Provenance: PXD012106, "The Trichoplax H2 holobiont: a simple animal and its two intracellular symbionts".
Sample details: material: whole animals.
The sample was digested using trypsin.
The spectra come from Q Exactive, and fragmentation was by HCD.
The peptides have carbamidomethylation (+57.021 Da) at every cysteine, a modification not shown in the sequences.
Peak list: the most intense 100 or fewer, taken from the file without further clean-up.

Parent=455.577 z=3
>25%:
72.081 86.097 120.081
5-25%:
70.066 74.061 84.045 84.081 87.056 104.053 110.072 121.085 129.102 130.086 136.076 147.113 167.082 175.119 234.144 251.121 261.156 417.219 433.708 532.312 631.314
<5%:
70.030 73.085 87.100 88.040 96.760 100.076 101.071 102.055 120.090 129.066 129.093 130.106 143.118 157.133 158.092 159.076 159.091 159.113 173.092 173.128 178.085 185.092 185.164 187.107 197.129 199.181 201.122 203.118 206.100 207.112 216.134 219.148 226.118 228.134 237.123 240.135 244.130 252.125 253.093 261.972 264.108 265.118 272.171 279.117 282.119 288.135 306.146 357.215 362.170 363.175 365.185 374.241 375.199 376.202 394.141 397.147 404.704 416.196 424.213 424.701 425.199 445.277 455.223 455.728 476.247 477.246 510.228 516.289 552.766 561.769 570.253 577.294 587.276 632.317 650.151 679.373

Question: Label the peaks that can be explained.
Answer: {"147.11": "y1 +K", "74.06": "y1(2+)", "261.16": "y2 +N", "374.24": "y3 +L", "445.28": "y4 +A", "532.31": "y5 +S", "679.37": "y6 +F", "237.12": "b4(2+)", "587.28": "b5 +N", "417.22": "b7(2+) +VF", "129.10": "y1-H2O", "130.09": "y1-NH3", "244.13": "y2-NH3", "357.22": "y3-NH3", "240.14": "b2-NH3", "120.08": "b2-H2O(2+)", "570.25": "b5-NH3", "159.08": "internal-SA", "228.13": "internal-LN", "288.14": "internal-FSA-H2O", "306.15": "internal-FSA", "72.08": "immonium V", "84.05": "immonium E-H2O", "84.08": "immonium K-NH3", "86.10": "immonium L/I", "87.06": "immonium N", "101.07": "immonium Q", "102.06": "immonium E", "73.09": "immonium V isotope", "87.10": "immonium L/I isotope", "130.11": "y1-H2O isotope"}

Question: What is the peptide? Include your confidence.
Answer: KQSENVFSALNK
Probability: 0.99

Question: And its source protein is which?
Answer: Actin-related protein 2/3 complex subunit (TRIADDRAFT_60814, B3S988, Trichoplax adhaerens), residues 292 to 303.

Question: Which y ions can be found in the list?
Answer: y1, y2, y3, y4, y5 and y6.